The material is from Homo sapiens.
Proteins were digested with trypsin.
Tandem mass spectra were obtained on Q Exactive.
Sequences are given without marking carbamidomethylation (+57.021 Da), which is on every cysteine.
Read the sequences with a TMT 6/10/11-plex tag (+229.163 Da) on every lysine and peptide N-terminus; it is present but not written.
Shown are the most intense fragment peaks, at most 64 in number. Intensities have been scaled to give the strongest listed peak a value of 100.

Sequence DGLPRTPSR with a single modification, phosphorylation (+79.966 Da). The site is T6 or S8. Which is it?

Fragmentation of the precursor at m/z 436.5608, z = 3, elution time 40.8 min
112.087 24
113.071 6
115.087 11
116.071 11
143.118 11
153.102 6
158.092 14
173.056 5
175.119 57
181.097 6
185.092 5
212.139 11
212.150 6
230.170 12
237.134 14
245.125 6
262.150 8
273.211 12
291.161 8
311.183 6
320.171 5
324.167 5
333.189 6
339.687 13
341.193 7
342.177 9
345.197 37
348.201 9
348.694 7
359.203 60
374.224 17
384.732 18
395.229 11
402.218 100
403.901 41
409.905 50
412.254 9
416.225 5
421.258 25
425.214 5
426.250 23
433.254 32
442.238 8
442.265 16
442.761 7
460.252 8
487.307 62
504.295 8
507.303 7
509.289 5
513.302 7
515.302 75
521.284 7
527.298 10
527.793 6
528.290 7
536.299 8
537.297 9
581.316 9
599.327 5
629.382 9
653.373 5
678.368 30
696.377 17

The position is T6, as in DGLPRT[Phospho]PSR. The site that agrees with y2 at 262.150 and y3 at 359.203 is T6 and not S8.

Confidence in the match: 0.99
Peak annotations: b2 at 402.218, b3 at 515.302, a3 at 487.307, y3 at 359.203, y1 at 175.119, prec-H3PO4^3 at 403.901, b1 at 345.197, y8-H3PO4^2 at 433.254, imm. R-NH3 at 112.087, b6-H3PO4^2 at 426.250, b5^2 at 384.732, a2 at 374.224, y1-NH3 at 158.092, intact tag at 230.170, y6-H3PO4^2 at 348.201, y3-NH3 at 342.177, y2 at 262.150, y4-H3PO4 at 442.238, y3-H2O at 341.193, y2-NH3 at 245.125, int(PS) at 185.092